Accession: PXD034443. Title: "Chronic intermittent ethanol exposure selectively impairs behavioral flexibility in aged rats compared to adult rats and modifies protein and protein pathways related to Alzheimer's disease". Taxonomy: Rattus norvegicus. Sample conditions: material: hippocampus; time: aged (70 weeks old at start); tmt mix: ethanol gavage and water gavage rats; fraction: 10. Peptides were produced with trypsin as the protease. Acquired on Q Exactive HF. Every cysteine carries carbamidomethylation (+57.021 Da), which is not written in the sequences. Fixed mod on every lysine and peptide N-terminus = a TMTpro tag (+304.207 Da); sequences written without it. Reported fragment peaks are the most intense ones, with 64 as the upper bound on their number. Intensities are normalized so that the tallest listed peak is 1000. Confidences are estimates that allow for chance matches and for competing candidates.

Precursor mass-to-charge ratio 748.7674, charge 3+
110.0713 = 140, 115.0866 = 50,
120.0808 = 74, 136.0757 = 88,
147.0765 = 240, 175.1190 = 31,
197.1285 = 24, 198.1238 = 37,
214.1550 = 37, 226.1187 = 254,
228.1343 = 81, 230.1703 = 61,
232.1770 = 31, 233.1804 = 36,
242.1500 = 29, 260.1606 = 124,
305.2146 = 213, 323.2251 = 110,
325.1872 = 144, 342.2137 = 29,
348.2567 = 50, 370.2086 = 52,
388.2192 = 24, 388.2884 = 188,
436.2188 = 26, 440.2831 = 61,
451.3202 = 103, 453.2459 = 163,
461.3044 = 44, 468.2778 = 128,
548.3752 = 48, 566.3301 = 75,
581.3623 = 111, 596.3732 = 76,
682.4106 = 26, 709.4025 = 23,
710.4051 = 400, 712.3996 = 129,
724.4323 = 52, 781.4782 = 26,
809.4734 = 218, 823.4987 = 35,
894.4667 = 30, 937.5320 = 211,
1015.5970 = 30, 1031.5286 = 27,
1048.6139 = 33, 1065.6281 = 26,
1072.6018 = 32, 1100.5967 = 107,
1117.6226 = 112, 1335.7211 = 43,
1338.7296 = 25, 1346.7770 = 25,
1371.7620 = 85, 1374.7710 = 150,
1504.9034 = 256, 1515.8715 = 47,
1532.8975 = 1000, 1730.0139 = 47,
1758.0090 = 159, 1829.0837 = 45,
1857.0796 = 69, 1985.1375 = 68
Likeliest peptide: YLEVQYKPQVQIQ (confidence 99%)
Mass error: -0.3 ppm; Cleavages seen: 11 of 12; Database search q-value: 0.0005; Taxon: Rattus norvegicus; Observed mass: 2243.280 Da; Peptide ends: one end was not made by the enzyme
Explained peaks: [(1532.8975, "b(7)"), (710.4051, "b(3)"), (1504.9034, "a(7)"), (226.1187, "internal PQ"), (147.0765, "y(1)"), (809.4734, "b(4)"), (305.2146, "cleaved tag"), (937.5320, "b(5)"), (453.2459, "internal PQVQ"), (1758.0090, "b(9)"), (325.1872, "internal PQV"), (712.3996, "y(6)"), (468.2778, "b(1)"), (260.1606, "y(2)"), (581.3623, "b(2)"), (1100.5967, "b(6)"), (136.0757, "immonium Y"), (228.1343, "internal VQ"), (596.3732, "internal YK"), (566.3301, "internal PQVQI"), (1857.0796, "b(10)"), (1985.1375, "b(11)"), (440.2831, "a(1)"), (370.2086, "y(3)-H2O"), (724.4323, "internal QYK"), (1515.8715, "b(7)-NH3"), (1730.0139, "a(9)"), (1829.0837, "a(10)"), (198.1238, "internal PQ-CO"), (823.4987, "internal VQYK"), (1072.6018, "a(6)"), (242.1500, "y(2)-H2O"), (781.4782, "a(4)"), (682.4106, "a(3)"), (388.2192, "y(3)")]